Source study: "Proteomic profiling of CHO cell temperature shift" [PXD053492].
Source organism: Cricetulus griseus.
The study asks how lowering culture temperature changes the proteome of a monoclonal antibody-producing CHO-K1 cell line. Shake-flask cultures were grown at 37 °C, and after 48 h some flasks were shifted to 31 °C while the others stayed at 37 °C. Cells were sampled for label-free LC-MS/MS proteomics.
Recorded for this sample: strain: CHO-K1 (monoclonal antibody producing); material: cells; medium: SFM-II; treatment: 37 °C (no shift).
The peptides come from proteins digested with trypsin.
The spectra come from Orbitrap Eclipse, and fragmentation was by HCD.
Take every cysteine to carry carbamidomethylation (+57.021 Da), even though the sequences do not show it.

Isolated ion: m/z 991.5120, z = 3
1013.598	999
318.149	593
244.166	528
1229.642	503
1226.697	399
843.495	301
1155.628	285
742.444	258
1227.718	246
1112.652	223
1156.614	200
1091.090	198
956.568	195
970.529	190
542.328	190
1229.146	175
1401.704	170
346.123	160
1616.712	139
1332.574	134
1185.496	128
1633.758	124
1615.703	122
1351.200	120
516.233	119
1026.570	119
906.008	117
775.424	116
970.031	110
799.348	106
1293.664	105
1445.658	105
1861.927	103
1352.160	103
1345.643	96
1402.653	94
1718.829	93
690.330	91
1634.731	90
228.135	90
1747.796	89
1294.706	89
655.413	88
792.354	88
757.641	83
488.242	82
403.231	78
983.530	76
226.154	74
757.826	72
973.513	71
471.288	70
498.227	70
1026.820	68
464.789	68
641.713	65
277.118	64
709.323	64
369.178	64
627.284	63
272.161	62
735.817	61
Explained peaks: 244.166 = y2; 471.288 = y4; 542.328 = y5; 655.413 = y6; 742.444 = y7; 843.495 = y8; 956.568 = y9; 1013.598 = y10; 1112.652 = y11; 1226.697 = y12; 970.031 = y18^2+; 1026.570 = y19^2+; 1091.090 = y20^2+; 1155.628 = y21^2+; 1229.146 = y22^2+; 1293.664 = y23^2+; 1351.200 = y24^2+; 1401.704 = y25^2+; 272.161 = b3; 516.233 = b5; 792.354 = b7; 1185.496 = b10; 1332.574 = b11; 1445.658 = b12; 226.154 = y2-18; 369.178 = b4-18; 498.227 = b5-18; 1615.703 = b14-18; 228.135 = internal-IN; 277.118 = internal-EF; 346.123 = internal-TDE; 970.529 = y18^2+ isotope; 1616.712 = b14-18 isotope
Call: GLTDEFEELEFLSTINVGLTSIANLPK with a sodium ion in place of a proton (+21.982 Da) (unlocalised) (prob. 0.90)